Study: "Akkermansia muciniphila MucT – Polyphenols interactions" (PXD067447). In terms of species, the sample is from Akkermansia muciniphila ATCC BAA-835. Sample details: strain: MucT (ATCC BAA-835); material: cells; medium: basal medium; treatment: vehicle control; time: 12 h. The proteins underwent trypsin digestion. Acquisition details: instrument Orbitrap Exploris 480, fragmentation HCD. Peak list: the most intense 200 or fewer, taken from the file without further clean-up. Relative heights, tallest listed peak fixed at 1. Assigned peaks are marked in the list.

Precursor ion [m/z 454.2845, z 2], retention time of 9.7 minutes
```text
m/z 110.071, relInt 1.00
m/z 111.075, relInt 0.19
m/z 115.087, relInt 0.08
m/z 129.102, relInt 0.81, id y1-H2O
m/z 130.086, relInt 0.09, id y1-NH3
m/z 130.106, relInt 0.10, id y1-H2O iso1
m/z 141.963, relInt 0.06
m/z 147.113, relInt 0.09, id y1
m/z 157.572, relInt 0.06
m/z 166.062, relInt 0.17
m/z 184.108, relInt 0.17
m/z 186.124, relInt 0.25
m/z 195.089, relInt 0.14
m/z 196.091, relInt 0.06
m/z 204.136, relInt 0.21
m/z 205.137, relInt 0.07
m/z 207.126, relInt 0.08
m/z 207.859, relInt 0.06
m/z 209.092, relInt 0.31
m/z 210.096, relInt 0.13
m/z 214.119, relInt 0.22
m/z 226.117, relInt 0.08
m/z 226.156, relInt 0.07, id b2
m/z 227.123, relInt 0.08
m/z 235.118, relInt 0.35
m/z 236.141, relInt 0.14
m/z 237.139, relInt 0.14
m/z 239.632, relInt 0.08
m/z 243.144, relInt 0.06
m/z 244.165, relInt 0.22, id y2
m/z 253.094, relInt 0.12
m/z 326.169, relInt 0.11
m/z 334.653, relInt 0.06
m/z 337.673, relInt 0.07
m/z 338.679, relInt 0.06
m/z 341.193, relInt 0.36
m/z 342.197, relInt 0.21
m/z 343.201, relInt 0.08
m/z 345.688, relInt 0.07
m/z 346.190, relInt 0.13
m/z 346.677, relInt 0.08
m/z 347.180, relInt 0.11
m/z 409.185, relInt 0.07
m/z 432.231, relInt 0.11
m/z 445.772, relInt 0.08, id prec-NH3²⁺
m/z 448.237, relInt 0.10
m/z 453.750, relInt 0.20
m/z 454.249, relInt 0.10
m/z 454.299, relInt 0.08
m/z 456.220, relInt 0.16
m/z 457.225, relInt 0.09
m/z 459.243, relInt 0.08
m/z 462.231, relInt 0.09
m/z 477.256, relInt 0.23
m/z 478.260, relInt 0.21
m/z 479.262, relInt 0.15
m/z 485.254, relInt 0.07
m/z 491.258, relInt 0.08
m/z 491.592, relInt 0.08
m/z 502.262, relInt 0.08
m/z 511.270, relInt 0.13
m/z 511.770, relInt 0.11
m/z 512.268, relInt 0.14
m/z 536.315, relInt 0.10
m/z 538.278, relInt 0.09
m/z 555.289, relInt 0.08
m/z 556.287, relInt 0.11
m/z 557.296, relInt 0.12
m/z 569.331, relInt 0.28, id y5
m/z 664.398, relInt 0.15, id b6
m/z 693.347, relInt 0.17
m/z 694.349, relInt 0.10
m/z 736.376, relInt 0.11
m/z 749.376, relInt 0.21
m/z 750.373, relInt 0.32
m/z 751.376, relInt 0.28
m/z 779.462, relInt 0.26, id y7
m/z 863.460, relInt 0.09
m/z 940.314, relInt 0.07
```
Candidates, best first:
* KPLPVEPK: very likely, 90%
PTMs: none; Calculated monoisotopic mass: 906.5539 Da; Intensity explained: 18%; Bond coverage: 5 of 7; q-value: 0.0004; Protein match: Tetratricopeptide TPR_2 repeat protein (Amuc_0544, B2UP12); Residues: 629-636; Species: Akkermansia muciniphila; Neutral mass: 906.554 Da; Stretches of unproven order: P4-E6
Further peaks fit a co-eluting peptide: NKPHVNVGTIGHVDHGK [z=4] - y2 204.136, b2 243.144, y3 341.193, y4 456.220, b4 477.256, y5 555.289